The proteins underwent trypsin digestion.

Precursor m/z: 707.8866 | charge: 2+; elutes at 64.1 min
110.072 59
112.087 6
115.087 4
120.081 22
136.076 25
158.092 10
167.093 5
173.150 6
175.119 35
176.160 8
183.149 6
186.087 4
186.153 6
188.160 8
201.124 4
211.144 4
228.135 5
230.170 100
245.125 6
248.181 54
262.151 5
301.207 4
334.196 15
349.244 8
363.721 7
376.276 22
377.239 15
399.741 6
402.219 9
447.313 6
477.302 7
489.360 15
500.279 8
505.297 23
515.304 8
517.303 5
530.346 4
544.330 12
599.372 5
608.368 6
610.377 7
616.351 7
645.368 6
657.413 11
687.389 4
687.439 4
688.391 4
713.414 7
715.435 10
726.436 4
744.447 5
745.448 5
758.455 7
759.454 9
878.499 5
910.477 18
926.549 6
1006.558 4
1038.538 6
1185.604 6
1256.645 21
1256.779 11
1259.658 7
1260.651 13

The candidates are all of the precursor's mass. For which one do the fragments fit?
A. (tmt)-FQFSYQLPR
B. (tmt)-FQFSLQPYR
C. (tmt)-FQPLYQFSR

C fits best. In terms of matched b and y ions, the counts are 5 for A, 5 for B and 9 for C.

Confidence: 99%
Peak identities:
230.17  whole tag
175.12  y1
136.08  imm Y
505.30  b2
120.08  imm F
910.48  y7
377.24  b1
158.09  y1-NH3
715.44  b4
349.24  a1
477.30  a2
1038.54  y8
245.13  y2-NH3
112.09  imm R-NH3
878.50  b5
262.15  y2
1006.56  b6
687.44  a4
Probably mixed in: (tmt)-GDLTASEDDNILVQGVSR (3+, m/z 706.70): b2 402.22, b3 515.30, b4 616.35, y6 645.37, b5 687.39, y7 758.46